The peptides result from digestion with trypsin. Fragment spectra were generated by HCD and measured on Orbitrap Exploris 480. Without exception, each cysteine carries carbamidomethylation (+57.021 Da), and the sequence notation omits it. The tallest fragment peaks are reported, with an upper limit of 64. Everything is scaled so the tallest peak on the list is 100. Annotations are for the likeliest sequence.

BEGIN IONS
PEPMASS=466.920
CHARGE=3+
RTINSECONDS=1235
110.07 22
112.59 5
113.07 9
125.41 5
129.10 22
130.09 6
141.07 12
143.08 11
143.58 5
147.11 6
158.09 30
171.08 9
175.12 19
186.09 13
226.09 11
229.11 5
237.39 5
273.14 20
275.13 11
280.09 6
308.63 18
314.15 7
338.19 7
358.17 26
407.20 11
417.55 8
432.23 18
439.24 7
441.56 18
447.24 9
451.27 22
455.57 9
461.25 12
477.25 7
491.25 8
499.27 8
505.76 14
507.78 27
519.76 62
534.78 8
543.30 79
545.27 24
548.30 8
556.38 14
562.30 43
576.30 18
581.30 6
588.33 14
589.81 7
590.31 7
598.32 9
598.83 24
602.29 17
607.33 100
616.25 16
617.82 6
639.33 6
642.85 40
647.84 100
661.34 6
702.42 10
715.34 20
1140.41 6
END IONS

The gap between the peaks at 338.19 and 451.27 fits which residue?
Peak-to-peak difference 113.08; matches leucine or isoleucine (L/I), residue mass 113.08.

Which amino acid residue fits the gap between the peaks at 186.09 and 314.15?
The gap equals 128.06 and corresponds to glutamine (Q), which has a residue mass of 128.06.

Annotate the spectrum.
175.12,y1 +R
338.19,y2 +Y
451.27,y3 +L
588.33,y4 +H
507.78,y8^2+
543.30,y9^2+ +A
607.33,y10^2+ +Q
642.85,y11^2+ +A
186.09,b2 +NA
314.15,b3 +Q
499.27,y8-NH3^2+
534.78,y9-NH3^2+
598.83,y10-NH3^2+
158.09,a2
461.25,prec-NH3^3+
110.07,H immonium

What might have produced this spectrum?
{"NAQAARQAHLYR": "99%"}